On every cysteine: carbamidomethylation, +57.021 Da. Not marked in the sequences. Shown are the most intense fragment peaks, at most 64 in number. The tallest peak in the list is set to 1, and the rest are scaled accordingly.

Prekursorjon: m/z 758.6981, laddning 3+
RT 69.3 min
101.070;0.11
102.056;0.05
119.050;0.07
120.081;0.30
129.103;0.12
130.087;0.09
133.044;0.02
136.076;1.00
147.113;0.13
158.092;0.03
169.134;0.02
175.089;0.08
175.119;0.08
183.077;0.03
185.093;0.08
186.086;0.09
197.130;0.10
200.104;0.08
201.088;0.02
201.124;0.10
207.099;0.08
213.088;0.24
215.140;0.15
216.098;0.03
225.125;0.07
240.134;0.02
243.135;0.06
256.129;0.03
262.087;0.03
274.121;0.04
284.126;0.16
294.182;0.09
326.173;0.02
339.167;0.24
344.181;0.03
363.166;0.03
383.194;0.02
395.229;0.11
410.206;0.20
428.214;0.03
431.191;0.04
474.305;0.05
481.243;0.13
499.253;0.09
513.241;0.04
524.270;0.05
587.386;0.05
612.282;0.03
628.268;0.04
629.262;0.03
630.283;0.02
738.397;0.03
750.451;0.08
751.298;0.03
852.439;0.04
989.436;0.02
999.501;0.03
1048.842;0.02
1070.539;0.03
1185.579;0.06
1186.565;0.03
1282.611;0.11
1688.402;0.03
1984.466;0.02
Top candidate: ELNAAMAQYPDAFNTLETFK [high, 99%]
Mods: none
Error: +2.2 ppm
Bonds covered: 14 of 19
Stretches of unproven order: E1-L2, N3-A4, A7-Y9, T15-L16
Labelled peaks:
- imm. Q, 101.070
- a1+, 102.056
- imm. F, 120.081
- y1-H2O+, 129.103
- y1-NH3+, 130.087
- imm. Y, 136.076
- y1+, 147.113
- NA-CO internal, 158.092
- PD-CO internal, 185.093
- NA internal, 186.086
- AQ internal, 200.104
- PD internal, 213.088
- a2+, 215.140
- NT internal, 216.098
- b2-H2O+, 225.125
- b2+, 243.135
- AAM internal, 274.121
- PDA internal, 284.126
- y2+, 294.182
- TLE-H2O internal, 326.173
- b3-H2O+, 339.167
- TLE internal, 344.181
- AQY internal, 363.166
- y3+, 395.229
- b4-H2O+, 410.206
- b4+, 428.214
- PDAF internal, 431.191
- b5-H2O+, 481.243
- b5+, 499.253
- y4+, 524.270
- b6-H2O+, 612.282
- b6+, 630.283
- y6+, 738.397
- y7+, 852.439
- y8+, 999.501
- y9+, 1070.539
- y10+, 1185.579
- y11+, 1282.611

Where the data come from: The sample: material: cell pellet. Digested with trypsin. Data acquired on Q Exactive.